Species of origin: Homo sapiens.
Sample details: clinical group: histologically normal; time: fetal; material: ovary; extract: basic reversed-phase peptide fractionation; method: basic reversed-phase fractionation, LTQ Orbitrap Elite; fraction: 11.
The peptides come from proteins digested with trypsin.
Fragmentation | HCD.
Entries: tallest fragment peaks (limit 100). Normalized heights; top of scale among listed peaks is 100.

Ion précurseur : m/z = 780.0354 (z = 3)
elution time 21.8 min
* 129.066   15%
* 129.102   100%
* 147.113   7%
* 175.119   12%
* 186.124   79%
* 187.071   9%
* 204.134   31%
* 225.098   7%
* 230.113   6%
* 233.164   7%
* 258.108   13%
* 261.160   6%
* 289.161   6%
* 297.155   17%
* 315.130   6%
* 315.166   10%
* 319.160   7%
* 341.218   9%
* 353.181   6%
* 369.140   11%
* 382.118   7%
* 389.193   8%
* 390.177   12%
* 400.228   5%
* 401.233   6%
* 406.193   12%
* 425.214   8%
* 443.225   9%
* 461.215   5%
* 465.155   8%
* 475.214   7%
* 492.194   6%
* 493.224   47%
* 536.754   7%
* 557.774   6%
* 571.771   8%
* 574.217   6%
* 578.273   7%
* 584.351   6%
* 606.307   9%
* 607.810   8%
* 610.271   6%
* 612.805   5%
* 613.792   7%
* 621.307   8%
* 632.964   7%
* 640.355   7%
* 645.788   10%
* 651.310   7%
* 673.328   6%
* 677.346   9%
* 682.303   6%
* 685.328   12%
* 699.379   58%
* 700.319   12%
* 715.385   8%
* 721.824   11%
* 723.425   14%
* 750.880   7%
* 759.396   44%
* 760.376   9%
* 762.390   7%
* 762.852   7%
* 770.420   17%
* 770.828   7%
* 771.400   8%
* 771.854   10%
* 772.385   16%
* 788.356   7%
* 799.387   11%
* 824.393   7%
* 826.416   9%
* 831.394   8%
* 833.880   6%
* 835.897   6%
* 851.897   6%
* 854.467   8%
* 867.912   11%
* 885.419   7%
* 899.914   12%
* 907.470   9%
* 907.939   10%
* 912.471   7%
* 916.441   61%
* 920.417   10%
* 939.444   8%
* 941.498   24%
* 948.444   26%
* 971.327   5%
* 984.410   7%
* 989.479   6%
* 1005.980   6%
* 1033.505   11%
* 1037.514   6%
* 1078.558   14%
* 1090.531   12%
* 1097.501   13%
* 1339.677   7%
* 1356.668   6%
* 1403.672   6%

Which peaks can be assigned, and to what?
147.11 -> y1 +K | 204.13 -> y2 +G | 319.16 -> y3 +D | 406.19 -> y4 +S | 493.22 -> y5 +S | 606.31 -> y6 +I | 677.35 -> y7 +A | 984.41 -> y9 +C(+57.02)M(+15.99) | 1097.50 -> y10 +L | 899.91 -> y17++ | 948.44 -> y18++ +P | 129.07 -> b2 +GA | 258.11 -> b3 +E | 315.13 -> b4 +G | 443.23 -> b5 +K | 571.77 -> b12++ | 621.31 -> b13++ +V | 129.10 -> y1-H2O | 186.12 -> y2-H2O | 475.21 -> y5-H2O | 920.42 -> y9-CH4SO | 1033.51 -> y10-CH4SO | 867.91 -> y17-CH4SO++ | 916.44 -> y18-CH4SO++ | 425.21 -> b5-H2O | 230.11 -> a3 | 297.16 -> int(EGK-H2O) | 315.17 -> int(EGK) | 389.19 -> int(PPGH) | 492.19 -> int(LC(+57.02)M(+15.99)A)

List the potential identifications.
GAEGKPPGHSSHVLC(+57.02)M(+15.99)AISSDGK (very high, 99%)

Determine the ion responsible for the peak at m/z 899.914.
Ion y17++ is the peak at m/z 899.914: the last 17 residues (PGHSSHVLCMAISSDGK), charge 2+.